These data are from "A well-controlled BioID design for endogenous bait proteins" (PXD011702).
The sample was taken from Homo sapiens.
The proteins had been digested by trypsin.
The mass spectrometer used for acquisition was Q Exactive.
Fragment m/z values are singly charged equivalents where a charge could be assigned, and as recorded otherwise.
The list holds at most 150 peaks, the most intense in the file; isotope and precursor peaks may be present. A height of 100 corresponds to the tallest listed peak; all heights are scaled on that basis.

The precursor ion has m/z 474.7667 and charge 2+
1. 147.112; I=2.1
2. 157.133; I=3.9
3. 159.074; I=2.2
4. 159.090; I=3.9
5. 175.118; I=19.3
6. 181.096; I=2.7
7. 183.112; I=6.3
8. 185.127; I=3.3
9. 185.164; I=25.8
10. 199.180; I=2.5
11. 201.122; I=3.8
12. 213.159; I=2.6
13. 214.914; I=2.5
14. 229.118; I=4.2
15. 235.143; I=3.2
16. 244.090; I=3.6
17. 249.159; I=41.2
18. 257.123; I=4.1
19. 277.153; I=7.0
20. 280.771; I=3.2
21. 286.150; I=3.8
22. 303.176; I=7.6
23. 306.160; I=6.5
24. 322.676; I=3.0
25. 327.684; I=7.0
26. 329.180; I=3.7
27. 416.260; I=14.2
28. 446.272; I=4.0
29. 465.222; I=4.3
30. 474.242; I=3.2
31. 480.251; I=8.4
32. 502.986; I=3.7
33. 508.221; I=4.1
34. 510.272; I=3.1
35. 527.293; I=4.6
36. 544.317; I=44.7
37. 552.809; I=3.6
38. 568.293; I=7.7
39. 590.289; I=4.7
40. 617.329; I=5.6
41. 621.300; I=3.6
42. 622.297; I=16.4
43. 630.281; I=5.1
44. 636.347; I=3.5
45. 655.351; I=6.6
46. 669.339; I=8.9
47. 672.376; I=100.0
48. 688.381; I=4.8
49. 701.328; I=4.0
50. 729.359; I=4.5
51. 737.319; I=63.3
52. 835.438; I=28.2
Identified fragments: 175.118 y1 +R; 303.176 y2 +Q; 416.260 y3 +L; 544.317 y4 +Q; 672.376 y5 +Q; 835.438 y6 +Y; 277.153 b2 +LY; 286.150 y2-NH3; 527.293 y4-NH3; 655.351 y5-NH3; 249.159 a2; 257.123 internal QQ
Possible identities:
1) LYQQLQR: 0.99
Molecular formula: C42H69N13O12
Theoretical neutral mass: 947.5189 Da
Mass error: -0.0 ppm
Protein's organism: Homo sapiens
Observed mass: 947.519 Da